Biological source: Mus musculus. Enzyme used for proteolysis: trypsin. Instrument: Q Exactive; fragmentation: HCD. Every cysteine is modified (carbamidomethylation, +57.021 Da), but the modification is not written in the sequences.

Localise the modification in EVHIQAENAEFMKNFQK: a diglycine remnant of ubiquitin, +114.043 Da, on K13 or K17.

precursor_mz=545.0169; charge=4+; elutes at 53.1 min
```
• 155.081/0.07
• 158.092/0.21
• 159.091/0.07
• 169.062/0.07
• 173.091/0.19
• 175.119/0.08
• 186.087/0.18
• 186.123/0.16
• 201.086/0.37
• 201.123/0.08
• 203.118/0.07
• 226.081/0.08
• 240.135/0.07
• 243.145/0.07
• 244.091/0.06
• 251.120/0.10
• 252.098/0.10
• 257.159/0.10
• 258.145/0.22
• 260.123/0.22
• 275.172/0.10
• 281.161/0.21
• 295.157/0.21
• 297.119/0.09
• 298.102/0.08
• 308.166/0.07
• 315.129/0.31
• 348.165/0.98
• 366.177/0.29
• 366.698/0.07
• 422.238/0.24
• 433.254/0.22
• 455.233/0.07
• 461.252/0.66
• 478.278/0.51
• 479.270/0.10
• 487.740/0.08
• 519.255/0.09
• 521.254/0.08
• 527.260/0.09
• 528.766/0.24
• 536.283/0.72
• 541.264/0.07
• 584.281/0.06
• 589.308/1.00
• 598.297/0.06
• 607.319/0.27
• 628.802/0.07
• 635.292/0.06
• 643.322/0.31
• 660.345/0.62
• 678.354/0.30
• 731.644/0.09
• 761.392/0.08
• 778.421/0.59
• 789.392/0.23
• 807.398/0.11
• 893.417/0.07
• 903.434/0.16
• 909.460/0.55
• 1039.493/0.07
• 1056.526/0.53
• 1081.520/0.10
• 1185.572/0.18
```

The observation of y2 at 275.172 and y3 at 422.238 is consistent with K13 and inconsistent with K17. The modification is on K13: EVHIQAENAEFMK[GG]NFQK.

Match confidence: 0.99
Labelled peaks:
  158.092 int(NA-CO)
  173.091 int(AE-CO)
  186.087 int(NA)
  201.086 int(AE)
  201.123 a2
  226.081 int(EN-H2O)
  240.135 b4++
  244.091 int(EN)
  257.159 y2-H2O
  258.145 y2-NH3
  275.172 y2
  295.157 b5-H2O++
  297.119 int(AEN-H2O)
  315.129 int(AEN)
  348.165 b3-H2O
  366.177 b3
  422.238 y3
  455.233 y6++
  461.252 b4-H2O
  478.278 int(VHIQ)
  487.740 b9-H2O++
  519.255 y4-NH3
  521.254 int(FMK[GG])
  528.766 y7++
  536.283 y4
  584.281 y8-H2O++
  589.308 b5-H2O
  607.319 b5
  628.802 y9++
  635.292 int(FMK[GG]N)
  660.345 b6-H2O
  678.354 b6
  761.392 y5-NH3
  778.421 y5
  789.392 b7-H2O
  807.398 b7
  903.434 b8-H2O
  909.460 y6
  1039.493 y7-NH3
  1056.526 y7
  1185.572 y8